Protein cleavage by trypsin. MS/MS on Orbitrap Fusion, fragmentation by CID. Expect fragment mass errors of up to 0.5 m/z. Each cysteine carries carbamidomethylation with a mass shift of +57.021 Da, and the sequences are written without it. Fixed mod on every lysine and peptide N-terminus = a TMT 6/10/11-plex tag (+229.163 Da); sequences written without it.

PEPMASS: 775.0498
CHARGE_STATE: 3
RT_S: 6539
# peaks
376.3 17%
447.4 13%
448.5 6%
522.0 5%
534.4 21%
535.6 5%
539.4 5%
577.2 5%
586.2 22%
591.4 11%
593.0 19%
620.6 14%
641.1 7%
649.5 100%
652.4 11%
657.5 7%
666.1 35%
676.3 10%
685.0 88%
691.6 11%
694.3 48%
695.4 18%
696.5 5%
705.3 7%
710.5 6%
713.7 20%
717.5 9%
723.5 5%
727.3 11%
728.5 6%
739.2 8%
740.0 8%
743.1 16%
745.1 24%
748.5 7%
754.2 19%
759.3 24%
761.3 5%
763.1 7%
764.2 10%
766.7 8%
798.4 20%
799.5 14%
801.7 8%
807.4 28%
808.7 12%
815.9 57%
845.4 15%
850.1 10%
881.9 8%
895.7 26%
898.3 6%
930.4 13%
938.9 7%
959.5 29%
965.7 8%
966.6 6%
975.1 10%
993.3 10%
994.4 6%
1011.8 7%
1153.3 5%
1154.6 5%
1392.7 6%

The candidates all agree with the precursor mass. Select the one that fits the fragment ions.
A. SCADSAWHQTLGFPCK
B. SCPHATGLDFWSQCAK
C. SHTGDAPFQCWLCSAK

SHTGDAPFQCWLCSAK, option C. Matched b and y ion counts: 2 for A, 4 for B and 19 for C.

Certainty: 99%
Interpreted peaks:
* 376.3 = y1
* 447.4 = y2
* 534.4 = y3
* 694.3 = y4
* 807.4 = y5
* 727.3 = b5
* 798.4 = b6
* 522.0 = b8^2+
* 586.2 = b9^2+
* 666.1 = b10^2+
* 759.3 = b11^2+
* 895.7 = b13^2+
* 938.9 = b14^2+
* 965.7 = b15-H2O^2+
* 535.6 = y3 M+1
* 695.4 = y4 M+1
* 728.5 = b5 M+1